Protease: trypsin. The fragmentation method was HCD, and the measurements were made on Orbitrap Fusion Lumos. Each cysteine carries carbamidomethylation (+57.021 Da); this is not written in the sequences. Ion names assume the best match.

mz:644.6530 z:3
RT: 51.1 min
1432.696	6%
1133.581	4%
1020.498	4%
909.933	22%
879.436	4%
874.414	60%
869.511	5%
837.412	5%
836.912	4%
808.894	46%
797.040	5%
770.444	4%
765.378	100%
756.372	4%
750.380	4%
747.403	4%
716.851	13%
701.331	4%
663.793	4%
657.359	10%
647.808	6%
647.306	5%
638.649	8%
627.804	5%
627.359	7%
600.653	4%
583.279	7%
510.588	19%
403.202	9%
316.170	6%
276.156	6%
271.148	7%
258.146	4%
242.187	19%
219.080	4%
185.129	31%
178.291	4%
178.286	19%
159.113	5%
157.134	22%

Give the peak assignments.
276.156	y2
747.403	y6
1020.498	y9
1133.581	y10
1432.696	y13
716.851	y13²⁺
765.378	y14²⁺
808.894	y15²⁺
874.414	y16²⁺
583.279	y16³⁺
909.933	y17²⁺
185.129	b2
316.170	b3
403.202	b4
258.146	y2-H2O
756.372	y14-H2O²⁺
157.134	a2
638.649	p-H2O³⁺
219.080	int. MS

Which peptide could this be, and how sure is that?
IAMSPPSDLSADSIRDEK
Conf.: 99%